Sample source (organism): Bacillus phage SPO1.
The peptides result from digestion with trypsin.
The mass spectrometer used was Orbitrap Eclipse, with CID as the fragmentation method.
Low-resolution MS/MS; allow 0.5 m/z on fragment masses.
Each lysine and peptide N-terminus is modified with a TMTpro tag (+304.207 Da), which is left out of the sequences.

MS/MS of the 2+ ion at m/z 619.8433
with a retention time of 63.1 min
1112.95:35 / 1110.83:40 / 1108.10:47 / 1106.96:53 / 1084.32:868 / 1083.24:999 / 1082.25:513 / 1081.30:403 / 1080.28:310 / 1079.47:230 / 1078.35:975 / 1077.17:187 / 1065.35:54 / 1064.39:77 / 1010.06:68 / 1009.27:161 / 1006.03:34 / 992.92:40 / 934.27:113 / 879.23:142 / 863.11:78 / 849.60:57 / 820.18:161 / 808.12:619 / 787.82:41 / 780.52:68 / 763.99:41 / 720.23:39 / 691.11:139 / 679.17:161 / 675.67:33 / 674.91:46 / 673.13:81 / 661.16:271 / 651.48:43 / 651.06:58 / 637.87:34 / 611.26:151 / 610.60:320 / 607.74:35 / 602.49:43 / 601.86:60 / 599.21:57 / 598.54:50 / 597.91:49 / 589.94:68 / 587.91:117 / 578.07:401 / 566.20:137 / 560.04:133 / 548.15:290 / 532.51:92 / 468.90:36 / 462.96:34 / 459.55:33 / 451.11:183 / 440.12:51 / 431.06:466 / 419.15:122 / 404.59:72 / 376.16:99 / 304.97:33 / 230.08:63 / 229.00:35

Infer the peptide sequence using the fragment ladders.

Taking the precursor at m/z 619.8433 with its charge of 2+, we get a neutral mass of 1237.672 Da.

We read the y series from the C-terminus, starting from water plus a proton (19.018):
y? 431.06: +412.04 = a gap of unknown composition
y? 560.04: +128.98 = E
y? 673.13: +113.09 = L/I
y? 820.18: +147.05 = F
Mass difference, last y ion to MH+: 418.50 = N with the terminal +304.21

b series, read from the N-terminus, starting from a proton (1.007):
b1 419.15: +418.14 = N with the terminal +304.21
b2 566.20: +147.05 = F
b3 679.17: +112.97 = L/I
b4 808.12: +128.95 = E
b5 879.23: +71.11 = A
b7 1064.39: +185.16 = a mass that would fit A + N, or G + Q
MH+ minus water minus the last b ion: 156.28 = R

That gives NFLEA(185.16 Da)R; these steps do not settle the rest. L is written for L/I.

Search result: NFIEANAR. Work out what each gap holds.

185.16 Da is NA, whose residues add up to 185.080.
The whole peptide comes to 1237.674 Da, against 1237.672 measured.

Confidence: confident, 99%
Fragment assignments: 431.06 is y4, 560.04 is y5, 673.13 is y6, 820.18 is y7, 419.15 is b1, 566.20 is b2, 679.17 is b3, 808.12 is b4, 879.23 is b5, 1064.39 is b7, 229.00 is y2-NH3, 548.15 is b2-H2O, 661.16 is b3-H2O, 610.60 is prec-H2O++, 1065.35 is b7 M+1